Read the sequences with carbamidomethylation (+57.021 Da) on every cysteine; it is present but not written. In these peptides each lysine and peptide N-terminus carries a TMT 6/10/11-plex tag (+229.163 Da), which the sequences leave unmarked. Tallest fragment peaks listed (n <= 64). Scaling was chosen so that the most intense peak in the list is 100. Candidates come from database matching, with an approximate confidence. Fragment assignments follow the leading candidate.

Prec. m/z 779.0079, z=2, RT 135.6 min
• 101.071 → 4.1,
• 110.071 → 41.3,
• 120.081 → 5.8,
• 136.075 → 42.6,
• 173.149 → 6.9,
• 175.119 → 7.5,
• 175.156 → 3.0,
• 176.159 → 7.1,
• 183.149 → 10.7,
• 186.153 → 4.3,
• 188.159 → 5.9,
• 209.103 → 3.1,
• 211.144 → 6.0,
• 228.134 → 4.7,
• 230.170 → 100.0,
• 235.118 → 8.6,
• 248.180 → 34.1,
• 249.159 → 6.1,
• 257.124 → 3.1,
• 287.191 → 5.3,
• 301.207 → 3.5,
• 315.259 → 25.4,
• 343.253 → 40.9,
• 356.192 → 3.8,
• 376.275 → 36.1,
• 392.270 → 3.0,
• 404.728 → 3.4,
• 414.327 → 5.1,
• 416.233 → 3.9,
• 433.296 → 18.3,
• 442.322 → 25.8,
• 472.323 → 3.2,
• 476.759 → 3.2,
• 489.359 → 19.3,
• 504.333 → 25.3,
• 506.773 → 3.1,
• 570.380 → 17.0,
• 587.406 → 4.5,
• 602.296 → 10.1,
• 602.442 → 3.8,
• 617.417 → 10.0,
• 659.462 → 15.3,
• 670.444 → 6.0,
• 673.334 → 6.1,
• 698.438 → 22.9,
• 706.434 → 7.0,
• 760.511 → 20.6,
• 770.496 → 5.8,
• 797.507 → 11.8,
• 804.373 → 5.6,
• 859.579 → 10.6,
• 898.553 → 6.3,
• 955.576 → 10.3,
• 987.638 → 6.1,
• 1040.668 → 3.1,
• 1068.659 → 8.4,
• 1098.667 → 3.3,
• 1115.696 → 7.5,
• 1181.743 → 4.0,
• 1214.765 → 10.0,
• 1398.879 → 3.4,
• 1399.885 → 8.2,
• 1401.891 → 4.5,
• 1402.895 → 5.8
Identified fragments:
ion	m/z
y(1) +K	376.275
y(2) +L	489.359
y(3) +I	602.442
y(4) +G	659.462
y(5) +T	760.511
y(6) +V	859.579
y(7) +Q	987.638
y(8) +Q	1115.696
y(9) +V	1214.765
b(1) +I	343.253
b(2) +V	442.322
b(3) +Q	570.380
b(4) +Q	698.438
b(5) +V	797.507
b(6) +T	898.553
b(7) +G	955.576
b(8) +I	1068.659
b(9) +L	1181.743
y(8)-NH3	1098.667
a(1)	315.259
a(2)	414.327
a(4)	670.444
a(8)	1040.668
prec-NH3++	770.496
internal VQ	228.134
internal QQ	257.124
internal VQQ	356.192
Imm-Q	101.071
tag ion	230.170
Peptide: IVQQVTGILK
Match confidence: 99%
PTMs: only the fixed ones
Formula: C66[13C]8H131N15[15N]2O18
Calculated monoisotopic mass: 1556.0067 Da
Precursor mass error: -3.5 ppm
Bond coverage: 9 of 9
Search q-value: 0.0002
Taxon: Mus musculus

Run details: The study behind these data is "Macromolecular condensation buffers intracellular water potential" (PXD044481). Sample species: Mus musculus. Conditions of this sample: material: primary lung fibroblasts; tmt channels: control, hypoosmotic, hyperosmotic, low temperature, high temperature (duplicates) mixed in one run. The protease used was trypsin. Fragmentation was carried out by HCD, with Q Exactive as the instrument.